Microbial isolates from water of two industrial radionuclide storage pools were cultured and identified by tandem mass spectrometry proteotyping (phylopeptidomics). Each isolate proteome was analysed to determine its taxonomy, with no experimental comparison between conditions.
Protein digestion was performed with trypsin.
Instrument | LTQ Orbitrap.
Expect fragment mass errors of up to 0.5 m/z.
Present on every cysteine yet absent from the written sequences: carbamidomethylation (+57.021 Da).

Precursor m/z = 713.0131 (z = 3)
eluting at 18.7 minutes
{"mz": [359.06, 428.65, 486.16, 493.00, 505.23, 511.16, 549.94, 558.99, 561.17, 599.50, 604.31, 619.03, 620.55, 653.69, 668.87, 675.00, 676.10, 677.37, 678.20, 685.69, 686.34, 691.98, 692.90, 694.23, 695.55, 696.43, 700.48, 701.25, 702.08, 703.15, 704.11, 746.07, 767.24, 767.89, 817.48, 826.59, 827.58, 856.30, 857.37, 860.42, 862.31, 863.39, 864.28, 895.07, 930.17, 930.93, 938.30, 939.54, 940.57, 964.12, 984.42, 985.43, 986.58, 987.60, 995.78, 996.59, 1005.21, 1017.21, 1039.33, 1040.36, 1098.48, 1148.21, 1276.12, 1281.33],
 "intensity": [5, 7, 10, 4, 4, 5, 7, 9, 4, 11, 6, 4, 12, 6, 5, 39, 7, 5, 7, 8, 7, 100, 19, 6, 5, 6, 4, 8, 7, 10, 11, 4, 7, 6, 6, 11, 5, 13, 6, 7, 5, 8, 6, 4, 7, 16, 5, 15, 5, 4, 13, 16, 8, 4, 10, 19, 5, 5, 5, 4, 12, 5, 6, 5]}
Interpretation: DRVDM[Oxidation]GTFTLEHDVSSALK
ID confidence: high
Modifications: oxidation on M5 | Mass error: +0.8 ppm | Explained intensity: 30% | Bond coverage: 11 of 18
Fragment ions: 505.23 [y5] | 604.31 [y6] | 856.30 [y8] | 985.43 [y9] | 1098.48 [y10] | 549.94 [y10++] | 826.59 [y15++] | 675.00 [y18+++] | 486.16 [b4] | 938.30 [b8] | 1039.33 [b9] | 767.24 [b13++] | 860.42 [b15++] | 939.54 [b17++] | 995.78 [b18++] | 857.37 [y8 M+1] | 986.58 [y9 M+1]